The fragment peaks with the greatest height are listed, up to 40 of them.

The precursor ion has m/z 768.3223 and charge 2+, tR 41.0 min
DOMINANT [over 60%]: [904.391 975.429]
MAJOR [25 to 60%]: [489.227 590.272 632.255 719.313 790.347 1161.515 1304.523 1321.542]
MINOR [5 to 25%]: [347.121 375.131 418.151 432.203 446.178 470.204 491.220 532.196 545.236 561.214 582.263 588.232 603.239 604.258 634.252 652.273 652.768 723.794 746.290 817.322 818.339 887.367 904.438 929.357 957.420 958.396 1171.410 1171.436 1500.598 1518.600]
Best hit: DVC[Carbamidomethyl]WANAETGPC[Carbamidomethyl]R 99%
Formula: C62H94N20O22S2
Error: +0.5 ppm
Backbone bonds with an ion: 9 of 12
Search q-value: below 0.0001
Precursor neutral mass: 1534.630 Da
Ions assigned: 375.131 (b3); 418.151 (internal-C[Carbamidomethyl]WA); 432.203 (y3); 489.227 (y4); 532.196 (internal-C[Carbamidomethyl]WAN); 561.214 (b4); 590.272 (y5); 604.258 (a5); 632.255 (b5); 652.273 (y11-H2O^2); 652.768 (y11-NH3^2); 719.313 (y6); 746.290 (b6); 790.347 (y7); 817.322 (b7); 887.367 (y8-NH3); 904.391 (y8); 929.357 (b8-NH3); 957.420 (y9-H2O); 958.396 (y9-NH3); 975.429 (y9); 1161.515 (y10); 1304.523 (y11-NH3); 1321.542 (y11)

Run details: The proteins underwent trypsin digestion. Run on timsTOF Pro.